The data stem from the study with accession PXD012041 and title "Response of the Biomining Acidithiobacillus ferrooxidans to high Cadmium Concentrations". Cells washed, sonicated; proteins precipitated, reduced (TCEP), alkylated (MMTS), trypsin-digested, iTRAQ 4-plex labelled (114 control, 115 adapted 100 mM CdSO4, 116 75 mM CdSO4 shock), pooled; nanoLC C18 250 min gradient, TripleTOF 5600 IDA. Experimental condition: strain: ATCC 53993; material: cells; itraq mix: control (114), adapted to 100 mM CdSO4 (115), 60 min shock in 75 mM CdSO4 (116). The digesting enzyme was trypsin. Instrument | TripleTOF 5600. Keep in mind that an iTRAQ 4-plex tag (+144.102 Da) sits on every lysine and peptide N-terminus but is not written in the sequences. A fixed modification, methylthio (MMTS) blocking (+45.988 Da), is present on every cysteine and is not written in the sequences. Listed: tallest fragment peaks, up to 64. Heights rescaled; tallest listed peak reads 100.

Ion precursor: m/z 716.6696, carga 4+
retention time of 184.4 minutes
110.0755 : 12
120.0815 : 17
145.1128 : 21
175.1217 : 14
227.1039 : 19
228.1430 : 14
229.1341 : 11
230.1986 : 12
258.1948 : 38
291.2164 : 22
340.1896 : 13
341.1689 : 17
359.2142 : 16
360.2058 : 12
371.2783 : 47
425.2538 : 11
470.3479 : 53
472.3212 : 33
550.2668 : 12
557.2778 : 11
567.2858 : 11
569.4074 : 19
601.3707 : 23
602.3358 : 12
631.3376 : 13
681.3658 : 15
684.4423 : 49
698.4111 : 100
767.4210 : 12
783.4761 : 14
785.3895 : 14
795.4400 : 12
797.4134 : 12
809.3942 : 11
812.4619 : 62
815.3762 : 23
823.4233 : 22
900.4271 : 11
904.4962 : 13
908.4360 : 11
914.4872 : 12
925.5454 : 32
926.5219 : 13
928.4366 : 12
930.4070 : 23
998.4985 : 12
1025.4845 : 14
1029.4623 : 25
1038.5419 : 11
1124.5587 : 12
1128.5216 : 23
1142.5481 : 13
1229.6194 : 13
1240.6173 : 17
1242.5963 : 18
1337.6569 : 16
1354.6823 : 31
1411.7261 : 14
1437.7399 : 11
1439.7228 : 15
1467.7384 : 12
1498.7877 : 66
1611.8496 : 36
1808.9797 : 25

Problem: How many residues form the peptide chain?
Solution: The peptide is 24 residues long.

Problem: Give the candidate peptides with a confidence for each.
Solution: LIVVDVSENRNDLLTLLNPEIIAR [90%]

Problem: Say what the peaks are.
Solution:
175.12,y1
227.10,int. PE
229.13,y2-NH3
230.20,a1
258.19,b1
340.19,int. PEI
371.28,b2
470.35,b3
472.32,y4
569.41,b4
601.37,y5
684.44,b5
698.41,y6
795.44,y7-NH3
812.46,y7
904.50,b15-H2O^2
925.55,y8
1498.79,b12
1808.98,b15-NH3

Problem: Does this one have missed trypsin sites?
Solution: 1, located after R10.

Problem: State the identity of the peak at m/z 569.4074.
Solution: m/z 569.4074, ion b4, the first 4 residues (LIVV), charge 1+.